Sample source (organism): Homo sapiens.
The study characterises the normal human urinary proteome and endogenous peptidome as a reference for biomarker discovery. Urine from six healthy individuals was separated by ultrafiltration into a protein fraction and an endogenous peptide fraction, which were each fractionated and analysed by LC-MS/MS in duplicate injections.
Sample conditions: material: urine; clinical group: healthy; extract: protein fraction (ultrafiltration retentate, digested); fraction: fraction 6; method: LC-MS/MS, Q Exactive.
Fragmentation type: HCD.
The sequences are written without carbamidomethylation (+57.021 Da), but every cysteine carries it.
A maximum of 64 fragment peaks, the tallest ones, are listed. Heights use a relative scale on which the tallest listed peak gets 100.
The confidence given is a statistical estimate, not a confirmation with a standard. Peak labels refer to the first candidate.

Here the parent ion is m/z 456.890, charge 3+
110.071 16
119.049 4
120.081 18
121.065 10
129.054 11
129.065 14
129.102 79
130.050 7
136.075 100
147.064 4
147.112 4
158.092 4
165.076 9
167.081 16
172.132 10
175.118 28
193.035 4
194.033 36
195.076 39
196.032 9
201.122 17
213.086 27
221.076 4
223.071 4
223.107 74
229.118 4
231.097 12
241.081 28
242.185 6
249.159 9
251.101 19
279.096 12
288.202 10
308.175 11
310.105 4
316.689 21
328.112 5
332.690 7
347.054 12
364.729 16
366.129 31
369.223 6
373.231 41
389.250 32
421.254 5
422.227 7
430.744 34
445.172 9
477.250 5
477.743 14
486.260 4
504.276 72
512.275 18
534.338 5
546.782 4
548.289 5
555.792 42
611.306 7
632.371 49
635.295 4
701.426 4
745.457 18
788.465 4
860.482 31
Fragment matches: y1 (175.118); y2 (288.202); y3 (389.250); y4 (504.276); y5 (632.371); y5++ (316.689); y6 (745.457); y6++ (373.231); y7 (860.482); y7++ (430.744); y8++ (512.275); y9++ (555.792); y1-NH3 (158.092); y5-NH3++ (308.175); y7-NH3++ (422.227); y9-H2O++ (546.782); y10-H2O++ (611.306); b2-H2O (241.081); b3-H2O (328.112); a2 (231.097); int(DL-CO) (201.122); int(SY-CO) (223.107); int(DL) (229.118); int(LK) (242.185); int(SY) (251.101); int(YD) (279.096); int(SYD) (366.129); Y immonium (136.075)
Proposed peptide: EESYDLKDTLR
Assignment confidence: 90%
Also possible: none
Bond coverage: 9 of 10
Order not fixed by the main ion series: none